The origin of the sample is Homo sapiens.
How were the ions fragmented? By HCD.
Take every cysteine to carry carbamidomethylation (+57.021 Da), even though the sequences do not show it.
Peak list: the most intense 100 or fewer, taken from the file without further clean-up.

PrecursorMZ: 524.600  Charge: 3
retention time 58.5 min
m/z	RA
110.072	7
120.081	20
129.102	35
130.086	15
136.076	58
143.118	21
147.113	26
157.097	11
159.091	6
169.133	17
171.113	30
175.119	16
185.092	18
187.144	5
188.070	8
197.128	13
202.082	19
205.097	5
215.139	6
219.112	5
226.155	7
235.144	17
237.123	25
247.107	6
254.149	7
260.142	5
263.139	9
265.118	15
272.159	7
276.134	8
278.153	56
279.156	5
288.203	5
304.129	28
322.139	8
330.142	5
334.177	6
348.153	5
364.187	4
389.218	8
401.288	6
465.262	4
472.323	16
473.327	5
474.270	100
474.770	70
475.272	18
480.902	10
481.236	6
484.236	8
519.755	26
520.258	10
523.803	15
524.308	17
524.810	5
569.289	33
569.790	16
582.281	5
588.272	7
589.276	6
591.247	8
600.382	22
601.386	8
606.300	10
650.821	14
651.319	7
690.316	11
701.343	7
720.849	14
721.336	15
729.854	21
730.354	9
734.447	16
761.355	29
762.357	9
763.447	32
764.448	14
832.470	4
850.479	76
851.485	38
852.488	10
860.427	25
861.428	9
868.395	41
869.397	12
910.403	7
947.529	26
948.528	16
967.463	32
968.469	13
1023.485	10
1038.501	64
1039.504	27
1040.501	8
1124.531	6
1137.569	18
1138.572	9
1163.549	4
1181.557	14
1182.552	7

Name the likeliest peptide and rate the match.
LGTYVAVFDRGDMK
Confidence: high

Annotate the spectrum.
imm(F) at 120.081 | y1-H2O at 129.102 | y1-NH3 at 130.086 | imm(Y) at 136.076 | a2 at 143.118 | y1 at 147.113 | b2 at 171.113 | int. YV-CO at 235.144 | int. TY-CO at 237.123 | int. TY-H2O at 247.107 | b3-H2O at 254.149 | y2-H2O at 260.142 | int. YV at 263.139 | int. TY at 265.118 | b3 at 272.159 | y2 at 278.153 | y2 M+1 at 279.156 | int. GTY-H2O at 304.129 | int. GTY at 322.139 | int. YVA at 334.177 | int. TYV at 364.187 | y8²⁺ at 484.236 | y9²⁺ at 519.755 | y9²⁺ M+1 at 520.258 | y10²⁺ at 569.289 | y10²⁺ M+1 at 569.790 | y5 at 606.300 | y11²⁺ at 650.821 | y11²⁺ M+1 at 651.319 | y12²⁺ at 701.343 | y13-H2O²⁺ at 720.849 | y13²⁺ at 729.854 | y13²⁺ M+1 at 730.354 | y7 at 868.395 | y7 M+1 at 869.397 | y8 at 967.463 | y8 M+1 at 968.469 | y9 at 1038.501 | y9 M+1 at 1039.504 | y9 M+2 at 1040.501 | y10 at 1137.569 | y10 M+1 at 1138.572

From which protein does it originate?
Napsin-A (NAPSA, O96009), residues 378 to 391.